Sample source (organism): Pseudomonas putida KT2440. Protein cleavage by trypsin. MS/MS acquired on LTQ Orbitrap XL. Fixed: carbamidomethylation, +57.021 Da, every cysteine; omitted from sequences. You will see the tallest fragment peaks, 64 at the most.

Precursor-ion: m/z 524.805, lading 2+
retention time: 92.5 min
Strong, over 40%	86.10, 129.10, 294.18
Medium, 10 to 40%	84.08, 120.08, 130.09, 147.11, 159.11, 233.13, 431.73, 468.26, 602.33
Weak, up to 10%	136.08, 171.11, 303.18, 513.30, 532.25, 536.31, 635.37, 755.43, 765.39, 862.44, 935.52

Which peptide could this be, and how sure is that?
- LGDKVIEFK | 0.99

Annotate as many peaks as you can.
86.10 [imm(L/I)]; 129.10 [y1-18]; 294.18 [y2]; 147.11 [y1]; 120.08 [imm(F)]; 468.26 [y8^2+]; 84.08 [imm(K-17)]; 130.09 [y1-17]; 171.11 [b2]; 935.52 [y8]; 755.43 [b7]; 635.37 [y5]; 536.31 [y4]; 513.30 [b5]

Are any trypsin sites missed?
The chain stayed uncut after K4, which makes 1.

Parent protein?
Energy-dependent translational throttle protein EttA (ettA, Q88Q24), residues 319 to 327.

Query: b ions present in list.
b2, b5 and b7.